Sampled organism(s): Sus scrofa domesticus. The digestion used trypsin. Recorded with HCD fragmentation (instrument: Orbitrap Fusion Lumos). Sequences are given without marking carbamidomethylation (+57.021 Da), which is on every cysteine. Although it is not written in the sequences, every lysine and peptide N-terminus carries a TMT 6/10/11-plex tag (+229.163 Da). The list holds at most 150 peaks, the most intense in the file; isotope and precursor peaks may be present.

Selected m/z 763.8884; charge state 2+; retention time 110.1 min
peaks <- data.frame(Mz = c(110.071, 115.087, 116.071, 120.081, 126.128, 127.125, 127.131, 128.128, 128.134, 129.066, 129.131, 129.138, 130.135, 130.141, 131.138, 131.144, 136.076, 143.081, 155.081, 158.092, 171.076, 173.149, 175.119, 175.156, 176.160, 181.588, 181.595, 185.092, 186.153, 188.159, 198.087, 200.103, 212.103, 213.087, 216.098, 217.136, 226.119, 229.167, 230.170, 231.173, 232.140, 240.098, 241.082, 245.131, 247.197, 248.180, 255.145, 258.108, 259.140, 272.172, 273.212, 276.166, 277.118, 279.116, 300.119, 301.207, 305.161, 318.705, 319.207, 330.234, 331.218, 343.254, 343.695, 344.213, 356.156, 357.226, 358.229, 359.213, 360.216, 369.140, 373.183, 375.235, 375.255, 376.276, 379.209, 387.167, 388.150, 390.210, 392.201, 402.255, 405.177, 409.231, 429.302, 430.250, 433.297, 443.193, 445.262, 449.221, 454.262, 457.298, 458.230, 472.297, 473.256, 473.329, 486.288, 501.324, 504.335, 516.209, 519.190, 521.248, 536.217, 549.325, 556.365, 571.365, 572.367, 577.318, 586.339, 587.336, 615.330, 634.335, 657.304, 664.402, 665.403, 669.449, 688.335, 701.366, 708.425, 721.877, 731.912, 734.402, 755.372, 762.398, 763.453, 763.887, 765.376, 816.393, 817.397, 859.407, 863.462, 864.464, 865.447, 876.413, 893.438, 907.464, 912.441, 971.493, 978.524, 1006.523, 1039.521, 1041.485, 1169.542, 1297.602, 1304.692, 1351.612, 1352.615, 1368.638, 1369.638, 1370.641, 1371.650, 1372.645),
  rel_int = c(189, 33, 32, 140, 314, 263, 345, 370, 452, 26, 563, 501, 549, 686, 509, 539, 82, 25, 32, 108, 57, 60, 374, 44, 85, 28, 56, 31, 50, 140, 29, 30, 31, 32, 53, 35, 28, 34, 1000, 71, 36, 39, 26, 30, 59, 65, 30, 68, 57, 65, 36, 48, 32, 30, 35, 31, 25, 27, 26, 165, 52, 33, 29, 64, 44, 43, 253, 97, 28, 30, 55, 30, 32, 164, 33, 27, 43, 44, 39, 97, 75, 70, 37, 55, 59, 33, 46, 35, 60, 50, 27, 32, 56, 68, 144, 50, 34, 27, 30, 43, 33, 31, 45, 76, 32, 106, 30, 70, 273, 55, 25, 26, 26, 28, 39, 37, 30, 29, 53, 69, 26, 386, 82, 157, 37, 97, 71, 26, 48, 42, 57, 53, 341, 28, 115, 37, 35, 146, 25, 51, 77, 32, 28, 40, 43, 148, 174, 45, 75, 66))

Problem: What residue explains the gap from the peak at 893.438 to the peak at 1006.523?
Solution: Gap: 113.085 | Match: leucine or isoleucine (L/I) | Residue mass: 113.084

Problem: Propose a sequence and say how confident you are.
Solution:
1. QQEFMLMNTR, probability 99%

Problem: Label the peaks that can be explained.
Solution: 175.119 = y1, 276.166 = y2, 390.210 = y3, 521.248 = y4, 634.335 = y5, 912.441 = y7, 1041.485 = y8, 1169.542 = y9, 358.229 = b1, 486.288 = b2, 615.330 = b3, 893.438 = b5, 1006.523 = b6, 158.092 = y1-NH3, 259.140 = y2-NH3, 373.183 = y3-NH3, 876.413 = b5-NH3, 330.234 = a1, 587.336 = a3, 865.447 = a5, 978.524 = a6, 755.372 = parent-NH3^2, 763.887 = parent^2, 387.167 = internal-QEF-H2O, 392.201 = internal-FML, 405.177 = internal-QEF, 536.217 = internal-QEFM, 120.081 = imm(F), 230.170 = intact tag, 126.128 = reporter ion, 127.125 = reporter ion, 127.131 = reporter ion, 128.128 = reporter ion, 128.134 = reporter ion, 129.131 = reporter ion, 129.138 = reporter ion, 130.135 = reporter ion, 130.141 = reporter ion, 131.138 = reporter ion, 131.144 = reporter ion, 231.173 = intact tag isotope

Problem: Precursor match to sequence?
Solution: The expected m/z is 763.8865, making the error +2.5 ppm.

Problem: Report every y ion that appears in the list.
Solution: y1, y2, y3, y4, y5, y7, y8 and y9.

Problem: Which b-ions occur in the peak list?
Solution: b1, b2, b3, b5 and b6.

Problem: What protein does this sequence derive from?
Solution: Plasminogen receptor with a C-terminal lysine (PLGRKT, A0A8D0JQ42), residues 16 to 25.